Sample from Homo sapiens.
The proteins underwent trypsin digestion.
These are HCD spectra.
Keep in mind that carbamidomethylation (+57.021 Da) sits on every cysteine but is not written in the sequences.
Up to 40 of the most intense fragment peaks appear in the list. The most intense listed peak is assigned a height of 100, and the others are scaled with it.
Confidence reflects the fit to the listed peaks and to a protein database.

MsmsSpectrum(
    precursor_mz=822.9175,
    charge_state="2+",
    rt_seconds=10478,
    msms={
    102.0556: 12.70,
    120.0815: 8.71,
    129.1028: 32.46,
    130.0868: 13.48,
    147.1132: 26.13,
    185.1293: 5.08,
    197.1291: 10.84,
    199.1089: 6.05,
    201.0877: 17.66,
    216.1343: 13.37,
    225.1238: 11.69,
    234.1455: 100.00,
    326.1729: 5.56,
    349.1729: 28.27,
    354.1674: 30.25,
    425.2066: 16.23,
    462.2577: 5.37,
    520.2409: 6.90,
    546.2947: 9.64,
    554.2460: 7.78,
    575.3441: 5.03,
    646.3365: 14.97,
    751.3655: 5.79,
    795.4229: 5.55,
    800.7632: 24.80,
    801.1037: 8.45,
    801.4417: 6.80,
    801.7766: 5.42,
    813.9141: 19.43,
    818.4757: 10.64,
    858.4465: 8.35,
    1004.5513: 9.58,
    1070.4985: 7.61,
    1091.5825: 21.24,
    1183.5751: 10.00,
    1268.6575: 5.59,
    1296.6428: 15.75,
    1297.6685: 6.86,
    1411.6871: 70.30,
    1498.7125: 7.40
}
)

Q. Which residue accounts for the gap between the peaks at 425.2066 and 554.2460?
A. Subtraction gives 129.0394, which matches the residue mass of glutamate (E) (129.0426).

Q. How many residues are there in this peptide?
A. 14 amino acid residues.

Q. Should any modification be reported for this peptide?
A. Yes, it has cyclisation to pyroglutamate on the N-terminus.

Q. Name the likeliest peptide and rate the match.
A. [-17.0265]-QLEAESWSRIIDSK - confident

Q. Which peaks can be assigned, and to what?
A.
102.0556  imm(E)
129.1028  y(1)-H2O
130.0868  y(1)-NH3
147.1132  y(1)
197.1291  a(2)
201.0877  internal-EA
216.1343  y(2)-H2O
225.1238  b(2)
234.1455  y(2)
326.1729  a(3)
349.1729  y(3)
354.1674  b(3)
425.2066  b(4)
462.2577  y(4)
546.2947  y(9)^2
554.2460  b(5)
575.3441  y(5)
646.3365  y(11)^2
801.4417  y(7)-NH3
813.9141  precursor-H2O^2
818.4757  y(7)
1004.5513  y(8)
1070.4985  b(9)
1091.5825  y(9)
1183.5751  b(10)
1411.6871  b(12)
1498.7125  b(13)